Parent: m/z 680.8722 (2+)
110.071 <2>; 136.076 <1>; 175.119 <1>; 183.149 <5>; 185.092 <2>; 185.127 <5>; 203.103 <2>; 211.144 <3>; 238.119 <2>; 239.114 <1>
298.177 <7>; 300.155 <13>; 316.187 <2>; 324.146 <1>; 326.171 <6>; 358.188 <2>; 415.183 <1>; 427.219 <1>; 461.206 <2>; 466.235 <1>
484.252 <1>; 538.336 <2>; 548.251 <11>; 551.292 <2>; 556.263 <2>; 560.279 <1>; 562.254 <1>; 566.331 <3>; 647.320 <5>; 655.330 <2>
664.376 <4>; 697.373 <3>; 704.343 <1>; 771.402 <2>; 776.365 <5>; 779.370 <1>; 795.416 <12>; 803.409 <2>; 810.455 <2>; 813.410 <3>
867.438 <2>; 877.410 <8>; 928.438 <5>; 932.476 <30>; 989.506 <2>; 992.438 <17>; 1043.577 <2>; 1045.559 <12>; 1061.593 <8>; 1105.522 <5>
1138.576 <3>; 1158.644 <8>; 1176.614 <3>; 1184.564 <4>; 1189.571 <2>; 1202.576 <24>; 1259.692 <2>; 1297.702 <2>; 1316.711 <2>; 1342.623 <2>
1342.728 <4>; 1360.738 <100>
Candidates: {"TTLLHMLK(+8)DDR(+10)": "secure, 99%"}
Modified residues: a heavy SILAC label on K8 and a heavy SILAC label on R11 | Molecular formula: C45[13C]12H99N11[15N]6O18S | Monoisotopic mass: 1359.7299 Da | Precursor error: -0.1 ppm | Backbone bonds with an ion: 10 of 10 | Precursor neutral mass: 1359.730 Da
Assigned peaks:
110.071 <2> [immonium H]; 136.076 <1> [n/a]; 175.119 <1> [n/a]; 183.149 <5> [n/a]; 185.092 <2> [b2-H2O]; 185.127 <5> [y1]; 203.103 <2> [b2]; 211.144 <3> [n/a]; 238.119 <2> [n/a]; 239.114 <1> [n/a]
298.177 <7> [b3-H2O]; 300.155 <13> [y2]; 316.187 <2> [b3]; 324.146 <1> [n/a]; 326.171 <6> [n/a]; 358.188 <2> [n/a]; 415.183 <1> [y3]; 427.219 <1> [n/a]; 461.206 <2> [n/a]; 466.235 <1> [n/a]
484.252 <1> [n/a]; 538.336 <2> [a5]; 548.251 <11> [n/a]; 551.292 <2> [y4]; 556.263 <2> [n/a]; 560.279 <1> [n/a]; 562.254 <1> [n/a]; 566.331 <3> [b5]; 647.320 <5> [n/a]; 655.330 <2> [n/a]
664.376 <4> [y5]; 697.373 <3> [b6]; 704.343 <1> [n/a]; 771.402 <2> [n/a]; 776.365 <5> [n/a]; 779.370 <1> [n/a]; 795.416 <12> [y6]; 803.409 <2> [n/a]; 810.455 <2> [b7]; 813.410 <3> [n/a]
867.438 <2> [n/a]; 877.410 <8> [n/a]; 928.438 <5> [n/a]; 932.476 <30> [y7]; 989.506 <2> [n/a]; 992.438 <17> [n/a]; 1043.577 <2> [b9-H2O]; 1045.559 <12> [y8]; 1061.593 <8> [b9]; 1105.522 <5> [n/a]
1138.576 <3> [n/a]; 1158.644 <8> [y9]; 1176.614 <3> [b10]; 1184.564 <4> [n/a]; 1189.571 <2> [n/a]; 1202.576 <24> [n/a]; 1259.692 <2> [y10]; 1297.702 <2> [n/a]; 1316.711 <2> [n/a]; 1342.623 <2> [n/a]
1342.728 <4> [n/a]; 1360.738 <100> [p]

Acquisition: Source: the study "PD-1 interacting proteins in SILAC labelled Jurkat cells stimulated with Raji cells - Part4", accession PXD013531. The specimen is from Homo sapiens. Sample details: strain: Jurkat T cells with heavy-labelled Raji B cells; material: PD-1-OST affinity-purified complexes from cell lysate; extract: Strep-Tactin affinity purification. The digestion used trypsin. The data come from Orbitrap Fusion Lumos. Processing: isotope clusters collapsed and converted to charge 1; other peaks left as measured.